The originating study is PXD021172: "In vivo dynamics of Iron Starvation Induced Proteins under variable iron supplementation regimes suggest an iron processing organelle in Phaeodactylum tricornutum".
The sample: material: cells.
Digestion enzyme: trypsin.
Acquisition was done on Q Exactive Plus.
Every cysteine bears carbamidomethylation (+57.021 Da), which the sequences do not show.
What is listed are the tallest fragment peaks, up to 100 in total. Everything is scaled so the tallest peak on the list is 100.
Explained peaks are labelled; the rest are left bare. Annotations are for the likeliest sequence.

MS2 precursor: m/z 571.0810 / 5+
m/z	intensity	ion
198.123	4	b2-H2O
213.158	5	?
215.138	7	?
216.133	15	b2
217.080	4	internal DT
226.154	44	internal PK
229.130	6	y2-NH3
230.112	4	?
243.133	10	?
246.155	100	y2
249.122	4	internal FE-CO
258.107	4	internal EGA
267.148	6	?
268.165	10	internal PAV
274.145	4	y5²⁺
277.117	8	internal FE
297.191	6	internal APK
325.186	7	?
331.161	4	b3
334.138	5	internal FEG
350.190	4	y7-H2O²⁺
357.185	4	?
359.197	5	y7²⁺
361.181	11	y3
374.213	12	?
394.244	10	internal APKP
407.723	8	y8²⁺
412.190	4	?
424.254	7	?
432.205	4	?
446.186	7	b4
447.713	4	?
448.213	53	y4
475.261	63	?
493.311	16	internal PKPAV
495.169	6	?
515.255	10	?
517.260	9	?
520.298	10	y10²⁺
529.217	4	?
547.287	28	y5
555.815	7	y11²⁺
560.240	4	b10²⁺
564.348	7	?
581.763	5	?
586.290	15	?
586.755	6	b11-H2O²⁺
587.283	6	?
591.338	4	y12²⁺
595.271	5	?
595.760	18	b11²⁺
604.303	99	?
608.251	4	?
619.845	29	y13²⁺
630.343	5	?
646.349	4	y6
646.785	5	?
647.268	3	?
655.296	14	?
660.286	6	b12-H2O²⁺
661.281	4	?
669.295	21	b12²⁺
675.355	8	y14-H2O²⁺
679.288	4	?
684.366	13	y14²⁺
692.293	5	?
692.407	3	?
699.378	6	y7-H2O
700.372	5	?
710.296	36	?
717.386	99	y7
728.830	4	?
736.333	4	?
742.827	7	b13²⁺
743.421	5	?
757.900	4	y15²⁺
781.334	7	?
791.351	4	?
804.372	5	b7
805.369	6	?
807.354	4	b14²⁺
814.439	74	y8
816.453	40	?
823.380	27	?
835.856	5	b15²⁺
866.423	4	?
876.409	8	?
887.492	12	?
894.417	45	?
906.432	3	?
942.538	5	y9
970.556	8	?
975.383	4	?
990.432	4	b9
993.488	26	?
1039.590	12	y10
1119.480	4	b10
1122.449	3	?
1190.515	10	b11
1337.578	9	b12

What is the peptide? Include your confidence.
- SKDDTKEGEEAFFEGAAPKPAVVSDAR | 99%
Probably mixed in: SKSEYDIAVIETQAR, charge 3, m/z 570.63; its peaks: 374.213: y3; 432.205: b4; 475.261: y4; 595.271: b5; 604.303: y5; 710.296: b6; 816.453: y7; 823.380: b7; 887.492: y8; 894.417: b8; 993.488: b9